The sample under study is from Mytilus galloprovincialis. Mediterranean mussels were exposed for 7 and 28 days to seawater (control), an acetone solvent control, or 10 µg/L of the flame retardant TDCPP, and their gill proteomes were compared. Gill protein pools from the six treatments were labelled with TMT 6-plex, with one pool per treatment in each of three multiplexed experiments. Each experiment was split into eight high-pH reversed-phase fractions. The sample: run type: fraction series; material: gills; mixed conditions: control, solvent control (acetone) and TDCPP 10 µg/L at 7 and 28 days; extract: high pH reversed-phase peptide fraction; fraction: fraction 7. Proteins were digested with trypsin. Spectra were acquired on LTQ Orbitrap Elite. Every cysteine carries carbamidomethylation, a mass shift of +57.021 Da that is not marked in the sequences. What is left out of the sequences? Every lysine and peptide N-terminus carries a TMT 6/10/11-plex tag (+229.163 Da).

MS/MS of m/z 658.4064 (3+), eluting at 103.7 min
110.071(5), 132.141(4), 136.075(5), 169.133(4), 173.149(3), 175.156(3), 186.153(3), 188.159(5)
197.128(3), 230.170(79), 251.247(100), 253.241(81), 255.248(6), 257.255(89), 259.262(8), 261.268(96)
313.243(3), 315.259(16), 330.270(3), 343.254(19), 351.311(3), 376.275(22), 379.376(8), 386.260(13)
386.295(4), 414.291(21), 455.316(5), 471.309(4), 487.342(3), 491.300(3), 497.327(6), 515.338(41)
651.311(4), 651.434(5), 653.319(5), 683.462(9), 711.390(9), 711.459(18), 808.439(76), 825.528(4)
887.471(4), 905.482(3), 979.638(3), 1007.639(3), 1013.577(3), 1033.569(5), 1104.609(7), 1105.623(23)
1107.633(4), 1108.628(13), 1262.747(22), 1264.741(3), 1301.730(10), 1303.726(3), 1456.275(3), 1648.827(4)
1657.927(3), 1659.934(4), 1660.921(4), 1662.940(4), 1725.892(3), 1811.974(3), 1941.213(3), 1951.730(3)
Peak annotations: 376.275 -> y1, 491.300 -> y2, 711.390 -> y4, 808.439 -> y5, 1262.747 -> y7, 343.254 -> b1, 414.291 -> b2, 515.338 -> b3, 711.459 -> b5, 497.327 -> b3-H2O, 315.259 -> a1, 386.295 -> a2, 487.342 -> a3, 683.462 -> a5, 651.434 -> int PVPK, 136.075 -> imm Y, 230.170 -> tag ion
Sequence: LATPVPKPGYDK (confident, 99%)
Mods: only the fixed ones
Error: +0.4 ppm
Intensity explained: 38%
Precursor neutral mass: 1972.197 Da
Order taken from the database: P4-V5, P6-K7, G9-Y10